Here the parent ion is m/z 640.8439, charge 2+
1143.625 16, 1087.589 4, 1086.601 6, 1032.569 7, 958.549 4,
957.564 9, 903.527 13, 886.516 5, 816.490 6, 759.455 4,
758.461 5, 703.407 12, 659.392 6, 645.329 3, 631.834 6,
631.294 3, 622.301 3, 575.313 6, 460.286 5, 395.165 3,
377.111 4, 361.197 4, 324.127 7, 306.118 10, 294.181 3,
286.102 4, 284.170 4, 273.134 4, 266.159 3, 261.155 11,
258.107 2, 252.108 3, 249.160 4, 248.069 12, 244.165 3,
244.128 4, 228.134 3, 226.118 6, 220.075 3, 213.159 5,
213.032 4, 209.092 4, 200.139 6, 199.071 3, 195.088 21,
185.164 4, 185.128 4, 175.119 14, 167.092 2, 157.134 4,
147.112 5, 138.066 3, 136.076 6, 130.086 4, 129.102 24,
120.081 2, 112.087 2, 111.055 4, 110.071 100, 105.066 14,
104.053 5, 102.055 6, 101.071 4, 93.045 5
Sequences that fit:
  HGEAQVK(cam)IWR (confidence 75%)
Matched peaks:
1143.625 16 (y9), 1087.589 4 (unknown), 1086.601 6 (y8), 1032.569 7 (unknown), 958.549 4 (unknown),
957.564 9 (y7), 903.527 13 (unknown), 886.516 5 (y6), 816.490 6 (unknown), 759.455 4 (unknown),
758.461 5 (y5), 703.407 12 (unknown), 659.392 6 (y4), 645.329 3 (unknown), 631.834 6 (parent-H2O++),
631.294 3 (unknown), 622.301 3 (b6), 575.313 6 (unknown), 460.286 5 (unknown), 395.165 3 (b4),
377.111 4 (unknown), 361.197 4 (y2), 324.127 7 (b3), 306.118 10 (b3-H2O), 294.181 3 (unknown),
286.102 4 (unknown), 284.170 4 (unknown), 273.134 4 (unknown), 266.159 3 (unknown), 261.155 11 (unknown),
258.107 2 (int(GEA)), 252.108 3 (unknown), 249.160 4 (unknown), 248.069 12 (unknown), 244.165 3 (unknown),
244.128 4 (unknown), 228.134 3 (int(QV)), 226.118 6 (unknown), 220.075 3 (unknown), 213.159 5 (unknown),
213.032 4 (unknown), 209.092 4 (unknown), 200.139 6 (int(QV-CO)), 199.071 3 (unknown), 195.088 21 (b2),
185.164 4 (unknown), 185.128 4 (unknown), 175.119 14 (y1), 167.092 2 (a2), 157.134 4 (unknown),
147.112 5 (unknown), 138.066 3 (unknown), 136.076 6 (unknown), 130.086 4 (unknown), 129.102 24 (unknown),
120.081 2 (unknown), 112.087 2 (R-NH3 immonium), 111.055 4 (unknown), 110.071 100 (H immonium), 105.066 14 (unknown),
104.053 5 (unknown), 102.055 6 (E immonium), 101.071 4 (Q immonium), 93.045 5 (unknown)

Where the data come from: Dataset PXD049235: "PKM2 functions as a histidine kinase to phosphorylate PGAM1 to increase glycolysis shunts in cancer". Species sampled: Homo sapiens. PGAM1 immunoprecipitated from A549 cells, SDS-PAGE, in-gel reduction, alkylation and trypsin/chymotrypsin digestion; nano-LC C18 (Easy-nLC 1200) on Q Exactive, positive mode, data-dependent HCD, m/z 300-1800. Sample conditions: strain: A549; material: cells; extract: PGAM1 immunoprecipitate, in-gel digest. The proteins had been digested by trypsin. Precursors were fragmented using HCD; instrument: Q Exactive HF.